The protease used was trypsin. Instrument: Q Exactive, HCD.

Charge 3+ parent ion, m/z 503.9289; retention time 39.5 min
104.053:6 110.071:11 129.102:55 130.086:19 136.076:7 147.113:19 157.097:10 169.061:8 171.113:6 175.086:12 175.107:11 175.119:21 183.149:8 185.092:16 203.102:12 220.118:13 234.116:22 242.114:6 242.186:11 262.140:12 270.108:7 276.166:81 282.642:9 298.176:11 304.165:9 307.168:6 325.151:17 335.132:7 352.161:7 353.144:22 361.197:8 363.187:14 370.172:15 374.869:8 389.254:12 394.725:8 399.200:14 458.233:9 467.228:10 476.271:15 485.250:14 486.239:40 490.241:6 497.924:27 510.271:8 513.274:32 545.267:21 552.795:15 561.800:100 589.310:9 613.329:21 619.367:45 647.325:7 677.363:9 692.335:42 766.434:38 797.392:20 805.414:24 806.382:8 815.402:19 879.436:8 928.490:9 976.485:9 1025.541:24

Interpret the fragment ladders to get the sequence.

The neutral mass calculated from the precursor m/z 503.9289 and charge 3+ is 1508.765 Da.

y ladder, read from the C-terminal end, beginning with water plus a proton (19.018):
y1 147.113: +128.095 = K
y2 262.140: +115.027 = D
y3 363.187: +101.047 = T
y4 476.271: +113.084 = L/I
y5 613.329: +137.058 = H
y 815.402: +202.073 = a gap (could be A + M, or D + S, in either order)
y 928.490: +113.088 = L/I
y 1025.541: +97.051 = P
Gap between the last y ion and the whole peptide (MH+): 484.23 = a stretch that the mass alone does not identify

Sequence with mass gaps: [484.23]PL[202.073]HLTDK. L stands for leucine or isoleucine, which have the same mass.

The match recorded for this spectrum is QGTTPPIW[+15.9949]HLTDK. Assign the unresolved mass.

QGTTP accounts for the 484.23 gap (calc. 484.228).
W[+15.9949] accounts for the 202.073 gap (calc. 202.074).
The peptide's calculated mass is 1508.762 Da.

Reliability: 90%
Ions assigned: {"immonium H": 110.07, "y1-H2O": 129.10, "y1-NH3": 130.09, "y1": 147.11, "b2-NH3": 169.06, "y2": 262.14, "b3-NH3": 270.11, "y5(2+)": 307.17, "y3": 363.19, "b4-H2O": 370.17, "y6-H2O(2+)": 399.20, "b5-H2O": 467.23, "y4": 476.27, "prec-H2O(3+)": 497.92, "int. PPIW[+15.9949]": 510.27, "y8(2+)": 513.27, "y9-H2O(2+)": 552.80, "y9(2+)": 561.80, "y5": 613.33, "int. PPIW[+15.9949]H": 647.33, "b7-H2O": 677.36, "y6-H2O": 797.39, "y6": 815.40, "b8-H2O": 879.44, "y7": 928.49, "y8": 1025.54}